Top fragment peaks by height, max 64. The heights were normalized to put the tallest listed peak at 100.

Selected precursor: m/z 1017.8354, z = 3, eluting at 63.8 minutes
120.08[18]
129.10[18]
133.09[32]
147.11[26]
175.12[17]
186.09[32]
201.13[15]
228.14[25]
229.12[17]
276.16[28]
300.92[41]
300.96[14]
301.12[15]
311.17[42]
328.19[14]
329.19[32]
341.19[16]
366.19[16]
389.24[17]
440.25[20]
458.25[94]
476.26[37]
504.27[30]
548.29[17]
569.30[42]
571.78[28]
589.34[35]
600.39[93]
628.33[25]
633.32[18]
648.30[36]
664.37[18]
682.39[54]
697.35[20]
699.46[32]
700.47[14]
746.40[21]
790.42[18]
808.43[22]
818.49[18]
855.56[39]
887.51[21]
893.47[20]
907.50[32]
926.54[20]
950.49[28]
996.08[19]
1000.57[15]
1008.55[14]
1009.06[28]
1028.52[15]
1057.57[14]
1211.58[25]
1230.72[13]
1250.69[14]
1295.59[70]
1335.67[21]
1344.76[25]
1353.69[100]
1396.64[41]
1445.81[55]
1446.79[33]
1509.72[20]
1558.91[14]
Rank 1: ETADRLNVENISSIITPQEFMDEFPR (90%)
PTMs: none
Molecular formula: C132H207N35O46S
Precursor mass error: +6.2 ppm
Share of listed intensity explained: 16%
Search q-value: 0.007
Protein match: asparagine synthase (glutamine-hydrolyzing) (asnB, A0AAW8RFJ6)
Location: 304-329
Precursor neutral mass: 3050.484 Da
Order taken from the database: E1-E9, S12-I14, P17-D22, E23-P25
Annotated peaks: 1295.59 y10 | 1396.64 y11 | 648.30 y10(2+) | 571.78 b10(2+) | 628.33 b11(2+) | 1509.72 y12 | 120.08 immonium F | 548.29 y4 | 175.12 y1 | 1028.52 b9

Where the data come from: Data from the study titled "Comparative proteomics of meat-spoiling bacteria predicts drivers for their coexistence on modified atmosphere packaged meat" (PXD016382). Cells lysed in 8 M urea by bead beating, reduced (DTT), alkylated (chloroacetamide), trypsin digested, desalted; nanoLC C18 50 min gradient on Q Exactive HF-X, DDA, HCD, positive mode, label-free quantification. Sample details: material: bacterial cells; medium: meat simulation medium; time: exponential growth phase. Protein digestion was performed with trypsin. Acquired on Q Exactive HF-X with HCD.